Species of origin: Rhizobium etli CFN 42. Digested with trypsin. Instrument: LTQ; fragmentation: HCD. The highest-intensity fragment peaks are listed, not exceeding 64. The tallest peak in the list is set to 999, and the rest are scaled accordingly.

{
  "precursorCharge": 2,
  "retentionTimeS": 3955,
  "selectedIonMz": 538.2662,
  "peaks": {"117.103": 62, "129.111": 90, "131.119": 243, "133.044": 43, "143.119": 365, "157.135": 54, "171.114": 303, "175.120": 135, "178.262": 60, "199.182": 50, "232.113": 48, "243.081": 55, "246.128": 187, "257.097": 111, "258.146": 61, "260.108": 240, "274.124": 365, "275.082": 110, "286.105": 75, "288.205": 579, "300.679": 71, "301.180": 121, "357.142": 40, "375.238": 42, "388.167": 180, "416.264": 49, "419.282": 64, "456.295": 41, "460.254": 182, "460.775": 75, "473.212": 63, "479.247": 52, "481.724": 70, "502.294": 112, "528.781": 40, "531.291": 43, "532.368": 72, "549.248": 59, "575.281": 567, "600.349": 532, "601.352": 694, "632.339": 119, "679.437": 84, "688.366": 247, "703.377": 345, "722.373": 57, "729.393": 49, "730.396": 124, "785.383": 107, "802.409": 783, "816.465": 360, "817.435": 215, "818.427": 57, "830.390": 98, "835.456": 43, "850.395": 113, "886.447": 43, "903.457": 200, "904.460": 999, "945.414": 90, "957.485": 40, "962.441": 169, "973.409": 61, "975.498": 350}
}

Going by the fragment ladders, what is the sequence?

Given a precursor m/z of 538.2662 and a charge of 2+, the neutral mass equals 1074.518 Da.

y series, read from the C-terminus, starting from water plus a proton (19.018):
y1 175.120: +156.102 = R
y2 288.205: +113.085 = L/I
y4 460.254: +172.049 = maybe D + G; order not shown
y5 575.281: +115.027 = a gap consistent with D
y6 688.366: +113.085 = L/I
y7 802.409: +114.043 = N
y8 962.441: +160.032 = C(+57.02)
MH+ exceeds the last y ion by 113.08, corresponding to L/I

In the b series, reading runs from the N-terminus and begins at a proton (1.007):
b2 274.124: +273.117 = maybe C(+57.02) + L/I, or S + W; order not shown
b3 388.167: +114.043 = N

Sequence with mass gaps: LC(cam)NL[gap 115.027][gap 172.049]LR. Leu and Ile weigh the same, so both are written L.

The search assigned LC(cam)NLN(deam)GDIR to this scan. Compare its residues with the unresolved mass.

115.027: N(deam), 115.027 by calculation
172.049: GD, 172.048 by calculation
The whole peptide comes to 1074.513 Da, against 1074.518 measured.

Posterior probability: 0.99
Assigned peaks: 133.044 immonium C(cam) | 175.120 y1 | 246.128 a2 | 274.124 b2 | 288.205 y2 | 388.167 b3 | 460.254 y4 | 473.212 y8-NH3++ | 481.724 y8++ | 575.281 y5 | 688.366 y6 | 785.383 y7-NH3 | 802.409 y7 | 945.414 y8-NH3 | 962.441 y8